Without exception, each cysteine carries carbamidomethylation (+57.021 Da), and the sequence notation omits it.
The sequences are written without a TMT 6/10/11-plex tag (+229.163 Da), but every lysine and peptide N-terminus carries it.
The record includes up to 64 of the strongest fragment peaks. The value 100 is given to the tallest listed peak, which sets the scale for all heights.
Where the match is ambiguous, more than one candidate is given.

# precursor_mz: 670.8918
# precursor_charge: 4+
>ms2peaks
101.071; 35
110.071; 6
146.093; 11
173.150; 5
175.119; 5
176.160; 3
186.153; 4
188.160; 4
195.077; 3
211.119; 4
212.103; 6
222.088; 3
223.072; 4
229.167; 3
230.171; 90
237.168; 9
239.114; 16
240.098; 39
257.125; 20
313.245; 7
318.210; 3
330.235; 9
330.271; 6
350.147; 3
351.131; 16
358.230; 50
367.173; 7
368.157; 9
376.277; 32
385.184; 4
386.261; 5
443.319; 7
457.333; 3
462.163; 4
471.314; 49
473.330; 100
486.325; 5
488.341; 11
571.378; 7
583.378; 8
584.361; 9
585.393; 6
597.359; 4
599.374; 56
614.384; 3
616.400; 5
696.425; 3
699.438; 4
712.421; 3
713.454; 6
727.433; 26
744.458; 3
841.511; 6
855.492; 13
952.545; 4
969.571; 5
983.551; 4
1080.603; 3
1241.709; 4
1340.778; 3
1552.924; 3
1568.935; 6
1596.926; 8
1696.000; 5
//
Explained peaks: 101.071 -> imm Q, 230.171 -> whole tag, 237.168 -> y2++, 257.125 -> QQ internal, 330.235 -> a1, 358.230 -> b1, 376.277 -> y1, 385.184 -> QQQ internal, 443.319 -> a2, 457.333 -> KV internal, 471.314 -> b2, 473.330 -> y2, 486.325 -> QK internal, 571.378 -> a3, 583.378 -> y3-H2O, 584.361 -> y3-NH3, 585.393 -> QKV internal, 599.374 -> b3, 614.384 -> QQK internal, 699.438 -> a4, 712.421 -> y4-NH3, 713.454 -> QQKV internal, 727.433 -> b4, 855.492 -> b5, 983.551 -> b6, 1340.778 -> precursor++, 1552.924 -> y9-NH3, 1568.935 -> a9, 1596.926 -> b9, 1696.000 -> b10
Candidate sequences:
- QLQQQQQQKVQQQQPK, 99%
Modifications: only the fixed ones; Chemical formula: C107[13C]12H201N32[15N]3O34; Calculated mass: 2679.5389 Da; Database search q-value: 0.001; Protein match: Zinc finger homeobox protein 3 (ZFHX3, Q15911); Neutral mass: 2679.538 Da

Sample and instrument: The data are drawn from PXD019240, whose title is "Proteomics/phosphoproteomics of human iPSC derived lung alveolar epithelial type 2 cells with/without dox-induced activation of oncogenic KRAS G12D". Biological source: Homo sapiens. Sample details: strain: iPSC line with NKX2-1 GFP and SFTPC tdTomato reporters; material: iPSC-derived alveolar epithelial type 2 cells; genotype: doxycycline-inducible KRAS G12D in AAVS1; extract: whole proteome; tmt mix: doxycycline vs vehicle. The digest was prepared with trypsin. The measurements were made on Q Exactive HF-X. Fragment peaks have been charge-reduced to 1+ wherever their charge could be determined.